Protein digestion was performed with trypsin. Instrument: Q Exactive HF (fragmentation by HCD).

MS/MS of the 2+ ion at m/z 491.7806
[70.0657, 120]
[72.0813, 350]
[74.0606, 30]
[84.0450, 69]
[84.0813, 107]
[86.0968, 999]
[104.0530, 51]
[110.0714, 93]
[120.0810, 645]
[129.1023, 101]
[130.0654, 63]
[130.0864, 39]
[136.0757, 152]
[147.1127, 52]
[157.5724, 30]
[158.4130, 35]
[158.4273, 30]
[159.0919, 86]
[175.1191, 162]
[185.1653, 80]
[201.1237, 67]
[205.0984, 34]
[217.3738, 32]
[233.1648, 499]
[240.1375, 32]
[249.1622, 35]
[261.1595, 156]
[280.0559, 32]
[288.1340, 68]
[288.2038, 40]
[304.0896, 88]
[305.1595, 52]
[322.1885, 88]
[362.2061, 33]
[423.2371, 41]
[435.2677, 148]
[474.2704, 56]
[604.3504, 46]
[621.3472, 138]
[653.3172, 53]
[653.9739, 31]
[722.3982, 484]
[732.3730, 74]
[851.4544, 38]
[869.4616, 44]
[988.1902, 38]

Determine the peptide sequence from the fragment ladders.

The precursor has m/z 491.7806 and charge 2+, which gives a neutral mass of 981.547 Da.

From the C-terminus, the y series, with water plus one proton (19.018) as its origin:
y1 175.1191: +156.1013 = R
y2 322.1885: +147.0694 = F
y3 435.2677: +113.0792 = L/I
y4 621.3472: +186.0795 = W
y5 722.3982: +101.0510 = T
y6 869.4616: +147.0634 = F
Subtract the last y ion from the whole peptide (MH+): 113.09 = L/I

b series, N-terminal residue first, counted from a proton (1.007):
b2 261.1595: +260.1522 = possibly F + L/I
b3 362.2061: +101.0466 = T

Spectrum assigned to LFTWLFR (calc. 981.544 Da). The steps do not tell L from I, so the letters chosen there are not shown by the ladders.

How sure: 99%
Fragment matches:
175.12	y1
322.19	y2
435.27	y3
621.35	y4
722.40	y5
869.46	y6
261.16	b2
362.21	b3
305.16	y2-NH3
851.45	y6-H2O
233.16	a2
288.13	int TW
74.06	imm(T)
86.10	imm(L/I)
120.08	imm(F)
159.09	imm(W)